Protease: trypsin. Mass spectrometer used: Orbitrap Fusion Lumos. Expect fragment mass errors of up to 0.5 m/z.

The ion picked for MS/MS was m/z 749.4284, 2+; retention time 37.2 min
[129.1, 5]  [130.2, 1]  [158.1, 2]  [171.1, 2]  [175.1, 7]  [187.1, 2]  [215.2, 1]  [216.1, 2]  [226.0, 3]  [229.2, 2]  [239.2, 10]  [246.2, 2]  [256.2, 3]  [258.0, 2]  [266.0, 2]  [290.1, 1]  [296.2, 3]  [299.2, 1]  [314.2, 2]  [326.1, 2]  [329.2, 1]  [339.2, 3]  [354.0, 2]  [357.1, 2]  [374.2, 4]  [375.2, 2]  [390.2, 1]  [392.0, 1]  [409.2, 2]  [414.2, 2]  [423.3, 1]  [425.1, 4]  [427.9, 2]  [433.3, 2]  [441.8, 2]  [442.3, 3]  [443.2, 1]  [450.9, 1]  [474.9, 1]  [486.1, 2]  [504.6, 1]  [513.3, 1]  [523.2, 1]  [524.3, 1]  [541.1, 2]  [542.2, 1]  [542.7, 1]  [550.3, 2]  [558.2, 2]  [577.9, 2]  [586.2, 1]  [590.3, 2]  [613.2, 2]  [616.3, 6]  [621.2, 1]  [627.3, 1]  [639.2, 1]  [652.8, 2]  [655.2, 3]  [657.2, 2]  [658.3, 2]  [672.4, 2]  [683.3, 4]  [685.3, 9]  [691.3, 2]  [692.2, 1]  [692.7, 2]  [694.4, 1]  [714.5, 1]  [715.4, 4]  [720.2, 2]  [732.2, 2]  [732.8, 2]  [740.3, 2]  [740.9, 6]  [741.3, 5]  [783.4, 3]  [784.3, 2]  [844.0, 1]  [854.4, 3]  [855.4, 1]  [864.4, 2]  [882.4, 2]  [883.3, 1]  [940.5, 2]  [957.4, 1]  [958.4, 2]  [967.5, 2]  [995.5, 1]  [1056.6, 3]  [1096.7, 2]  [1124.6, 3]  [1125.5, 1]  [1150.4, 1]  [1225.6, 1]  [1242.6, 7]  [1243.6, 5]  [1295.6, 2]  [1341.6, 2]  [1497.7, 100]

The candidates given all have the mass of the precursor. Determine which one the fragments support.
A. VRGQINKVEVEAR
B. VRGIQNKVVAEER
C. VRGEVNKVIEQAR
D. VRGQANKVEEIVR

VRGEVNKVIEQAR (C). b and y ions with a match: 7 for A, 5 for B, 20 for C and 4 for D.

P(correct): 0.99
Peak annotations: 175.1 [y1]; 246.2 [y2]; 374.2 [y3]; 616.3 [y5]; 715.4 [y6]; 1056.6 [y9]; 1242.6 [y11]; 256.2 [b2]; 442.3 [b4]; 655.2 [b6]; 783.4 [b7]; 882.4 [b8]; 1124.6 [b10]; 158.1 [y1-NH3]; 229.2 [y2-NH3]; 357.1 [y3-NH3]; 239.2 [b2-NH3]; 296.2 [b3-NH3]; 425.1 [b4-NH3]; 414.2 [a4]; 854.4 [a8]; 967.5 [a9]; 443.2 [b4 13C]; 784.3 [b7 13C]; 883.3 [b8 13C]; 1125.5 [b10 13C]; 1243.6 [y11 13C]